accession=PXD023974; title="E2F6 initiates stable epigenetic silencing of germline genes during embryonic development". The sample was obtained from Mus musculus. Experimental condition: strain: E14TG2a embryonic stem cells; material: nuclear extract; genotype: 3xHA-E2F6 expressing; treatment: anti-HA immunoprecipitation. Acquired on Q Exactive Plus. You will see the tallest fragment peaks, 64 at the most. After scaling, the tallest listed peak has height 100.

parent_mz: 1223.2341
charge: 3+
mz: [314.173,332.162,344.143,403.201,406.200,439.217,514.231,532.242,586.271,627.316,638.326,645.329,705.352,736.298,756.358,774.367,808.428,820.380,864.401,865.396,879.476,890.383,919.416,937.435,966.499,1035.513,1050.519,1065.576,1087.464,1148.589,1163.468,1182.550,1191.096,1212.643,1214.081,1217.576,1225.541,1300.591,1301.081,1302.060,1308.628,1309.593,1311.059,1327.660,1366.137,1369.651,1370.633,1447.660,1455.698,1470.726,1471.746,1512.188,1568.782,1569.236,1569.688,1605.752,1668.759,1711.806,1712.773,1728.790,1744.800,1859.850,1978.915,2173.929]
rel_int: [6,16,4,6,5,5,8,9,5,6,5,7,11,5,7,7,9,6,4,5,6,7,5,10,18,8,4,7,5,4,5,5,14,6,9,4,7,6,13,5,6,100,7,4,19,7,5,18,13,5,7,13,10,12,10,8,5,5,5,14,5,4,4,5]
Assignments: 705.352 [y6] | 820.380 [y7] | 1035.513 [y9] | 1148.589 [y10] | 1308.628 [y11] | 1455.698 [y12] | 1728.790 [y15] | 2173.929 [y19] | 1087.464 [y19++] | 1225.541 [y21++] | 1309.593 [y23++] | 1366.137 [y24++] | 1447.660 [y25++] | 1512.188 [y26++] | 1668.759 [y29++] | 332.162 [b3] | 403.201 [b4] | 532.242 [b5] | 645.329 [b6] | 774.367 [b7] | 937.435 [b8] | 1050.519 [b9] | 1300.591 [y23-H2O++] | 1301.081 [y23-NH3++] | 514.231 [b5-H2O] | 627.316 [b6-H2O] | 756.358 [b7-H2O] | 919.416 [b8-H2O] | 1978.915 [b18-H2O] | 1217.576 [prec-NH3+++] | 314.173 [LAE internal] | 406.200 [LEY internal]
Assignment: SMLAELEYLPAYIENSDGTDFC(+57.02)LSKDSENSLR
ID confidence: firm
Competing matches: nothing close
Formula: C157H243N39O58S2; Error: +2.7 ppm; Matched intensity: 62%; Bond coverage: 16 of 31; Observed mass: 3666.680 Da; Order not shown by the fragments: S1-L3, P10-A11, Y12-I13, E14-D17, G18-D20, S24-K25, S27-R32